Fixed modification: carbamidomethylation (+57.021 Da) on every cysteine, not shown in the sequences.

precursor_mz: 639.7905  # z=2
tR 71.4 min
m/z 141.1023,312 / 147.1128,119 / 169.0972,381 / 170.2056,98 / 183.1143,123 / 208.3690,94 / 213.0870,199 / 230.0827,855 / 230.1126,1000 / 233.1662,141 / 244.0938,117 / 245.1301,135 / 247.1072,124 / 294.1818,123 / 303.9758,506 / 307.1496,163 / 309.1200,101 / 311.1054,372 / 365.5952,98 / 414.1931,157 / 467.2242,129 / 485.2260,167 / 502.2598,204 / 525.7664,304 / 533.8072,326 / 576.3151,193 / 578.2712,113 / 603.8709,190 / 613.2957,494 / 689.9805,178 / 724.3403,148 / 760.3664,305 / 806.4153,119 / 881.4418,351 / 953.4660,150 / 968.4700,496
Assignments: 147.1128 y1 +K; 294.1818 y2 +F; 881.4418 y7; 968.4700 y8 +S; 311.1054 b2 +YM[Oxidation]; 247.1072 b2-CH4SO
Rank 1: YM[Oxidation]SPEDFVFK
P(correct): 0.90
Could also be: n/a
Calculated monoisotopic mass: 1277.5638 Da | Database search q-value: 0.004 | Protein match: Electrogenic aspartate/glutamate antiporter SLC25A13, mitochondrial isoform X1 (slc25a13, A0AC58I1A9) | Position in protein: 32-41 | Neutral mass: 1277.566 Da

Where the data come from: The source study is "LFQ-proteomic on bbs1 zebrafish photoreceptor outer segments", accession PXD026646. Source organism: Danio rerio. Study of the role of Bbs1/BBSome in zebrafish photoreceptor outer segment protein composition. Outer segments were mechanically isolated and sucrose-gradient enriched from adult (5 month) zygotic bbs1 mutants and wild-type sibling controls (4 pooled samples each) and analysed by label-free quantitative proteomics. Outer segments isolated from dissected retinae, sucrose gradient enrichment, iST kit digestion (trypsin), iRT spike-in; nanoLC C18 (M-Class) on Q Exactive HF-X, DDA top20 HCD, label-free quantification. The sample: material: photoreceptor outer segments (retina); genotype: wild type sibling; time: adult, 5 months; extract: sucrose gradient enriched outer segments. The sample was digested using trypsin. Acquired with HCD fragmentation.